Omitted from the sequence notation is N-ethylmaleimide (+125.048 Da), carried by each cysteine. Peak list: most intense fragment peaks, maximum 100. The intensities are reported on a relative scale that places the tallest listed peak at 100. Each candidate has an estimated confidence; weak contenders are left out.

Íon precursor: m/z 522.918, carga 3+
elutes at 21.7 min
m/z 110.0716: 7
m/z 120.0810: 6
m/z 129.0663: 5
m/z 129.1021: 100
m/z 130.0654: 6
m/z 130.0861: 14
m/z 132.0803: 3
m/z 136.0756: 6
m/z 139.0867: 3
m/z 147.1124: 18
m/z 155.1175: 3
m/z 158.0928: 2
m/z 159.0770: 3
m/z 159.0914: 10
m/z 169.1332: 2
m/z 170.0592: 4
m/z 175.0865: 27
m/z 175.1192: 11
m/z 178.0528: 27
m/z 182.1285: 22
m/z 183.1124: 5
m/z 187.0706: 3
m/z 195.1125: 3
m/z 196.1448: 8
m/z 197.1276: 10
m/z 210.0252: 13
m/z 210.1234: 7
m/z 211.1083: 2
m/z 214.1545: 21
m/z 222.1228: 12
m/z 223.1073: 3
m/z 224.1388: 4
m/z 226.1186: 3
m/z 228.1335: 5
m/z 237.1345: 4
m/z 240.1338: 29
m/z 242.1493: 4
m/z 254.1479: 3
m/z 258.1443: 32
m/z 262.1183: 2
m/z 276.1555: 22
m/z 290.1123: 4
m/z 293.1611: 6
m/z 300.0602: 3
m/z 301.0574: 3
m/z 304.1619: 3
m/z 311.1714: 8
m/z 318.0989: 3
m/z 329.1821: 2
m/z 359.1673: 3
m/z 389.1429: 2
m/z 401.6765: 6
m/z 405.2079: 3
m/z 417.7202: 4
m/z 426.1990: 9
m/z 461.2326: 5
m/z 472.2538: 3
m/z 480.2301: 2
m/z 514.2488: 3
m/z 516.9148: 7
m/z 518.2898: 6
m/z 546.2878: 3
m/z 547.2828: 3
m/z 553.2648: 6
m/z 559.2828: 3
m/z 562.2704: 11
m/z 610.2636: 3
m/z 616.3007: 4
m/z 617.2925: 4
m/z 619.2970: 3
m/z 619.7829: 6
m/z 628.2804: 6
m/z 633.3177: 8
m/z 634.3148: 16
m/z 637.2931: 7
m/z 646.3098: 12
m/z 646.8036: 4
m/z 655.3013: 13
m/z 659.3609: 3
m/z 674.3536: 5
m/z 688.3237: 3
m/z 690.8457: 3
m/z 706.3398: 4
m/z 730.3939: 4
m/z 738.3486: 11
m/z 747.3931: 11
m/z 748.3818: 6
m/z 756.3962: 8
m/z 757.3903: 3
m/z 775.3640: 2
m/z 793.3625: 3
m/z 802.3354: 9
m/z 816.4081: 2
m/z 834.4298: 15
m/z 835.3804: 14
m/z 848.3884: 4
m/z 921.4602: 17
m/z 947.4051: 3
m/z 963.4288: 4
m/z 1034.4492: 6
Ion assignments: 129.1021: y1-H2O, 258.1443: b2, 240.1338: b2-H2O, 276.1555: y2, 147.1124: y1, 921.4602: y8, 634.3148: y5, 834.4298: y7, 130.0861: y1-NH3, 655.3013: y11^2+, 747.3931: y6, 562.2704: y9^2+, 159.0914: immonium W, 426.1990: b4-H2O, 802.3354: b7-H2O, 311.1714: b3-H2O, 516.9148: parent-H2O^3+, 637.2931: b11-H2O^2+, 619.7829: y10^2+, 628.2804: b5-H2O, 553.2648: y9-H2O^2+, 401.6765: b7-H2O^2+, 461.2326: y8^2+, 616.3007: y5-H2O, 417.7202: y7^2+, 617.2925: y5-NH3, 472.2538: int LSRD, 547.2828: y4, 359.1673: int SRD, 389.1429: int ADW(ox), 816.4081: y7-H2O, 329.1821: b3
Assignment: EKADW(ox)SSLSRDEK
Confidence in the match: 90%
Modifications: oxidation on W5; Theoretical neutral mass: 1565.7322 Da; Share of listed intensity explained: 50%; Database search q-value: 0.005; From protein: Cytochrome c oxidase subunit 4 isoform 1, mitochondrial (Cox4i1, P10888); Position in protein: 66-78; Taxon: Rattus norvegicus; Precursor neutral mass: 1565.732 Da

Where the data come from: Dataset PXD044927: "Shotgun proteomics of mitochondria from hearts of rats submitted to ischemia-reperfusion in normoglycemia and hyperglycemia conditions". The sample comes from Rattus norvegicus. Sample details: material: cardiac mitochondria; treatment: ex vivo ischemia-reperfusion; medium: hyperglycemic Krebs-Henseleit buffer. Proteolytic enzyme: trypsin. Instrument used: Q Exactive HF.